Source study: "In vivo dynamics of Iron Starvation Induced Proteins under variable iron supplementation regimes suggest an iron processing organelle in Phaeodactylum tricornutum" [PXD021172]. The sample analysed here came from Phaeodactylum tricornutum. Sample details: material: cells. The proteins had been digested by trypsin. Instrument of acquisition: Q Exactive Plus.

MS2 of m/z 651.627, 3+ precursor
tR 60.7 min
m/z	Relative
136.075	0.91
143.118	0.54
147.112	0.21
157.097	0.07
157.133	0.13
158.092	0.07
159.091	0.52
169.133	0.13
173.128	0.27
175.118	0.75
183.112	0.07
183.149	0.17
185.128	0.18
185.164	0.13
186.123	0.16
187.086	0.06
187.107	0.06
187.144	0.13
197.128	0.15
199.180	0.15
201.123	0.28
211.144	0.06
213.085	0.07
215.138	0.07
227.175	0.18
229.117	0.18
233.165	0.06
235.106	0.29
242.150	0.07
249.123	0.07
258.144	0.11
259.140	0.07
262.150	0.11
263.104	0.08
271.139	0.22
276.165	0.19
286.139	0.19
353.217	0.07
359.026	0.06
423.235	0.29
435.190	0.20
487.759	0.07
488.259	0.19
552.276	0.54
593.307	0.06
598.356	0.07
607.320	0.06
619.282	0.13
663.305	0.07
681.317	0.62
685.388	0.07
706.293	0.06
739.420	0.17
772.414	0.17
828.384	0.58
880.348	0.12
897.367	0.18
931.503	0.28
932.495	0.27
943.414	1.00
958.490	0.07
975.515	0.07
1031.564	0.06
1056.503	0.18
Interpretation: YDKNGDGFIDFEEFTR (99%)
PTMs: none
Formula: C88H121N21O30
Calculated mass: 1951.8588 Da
Share of listed intensity explained: 50%
Cleavages seen: 8 of 15
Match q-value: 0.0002
Protein match: Isocitrate dehydrogenase [NAD(+)] 1, mitochondrial (IDH1, B7G620)
Stretches of unproven order: Y1-F8
Peak labels: y1 175.118 | y2 276.165 | y3 423.235 | y4 552.276 | y5 681.317 | y6 828.384 | y7 943.414 | y8 1056.503 | b8 897.367 | y1-NH3 158.092 | y2-NH3 259.140 | y5-H2O 663.305 | b8-NH3 880.348 | internal ID-CO 201.123 | internal ID 229.117 | internal DF-CO 235.106 | internal FT 249.123 | internal DF 263.104 | immonium Y 136.075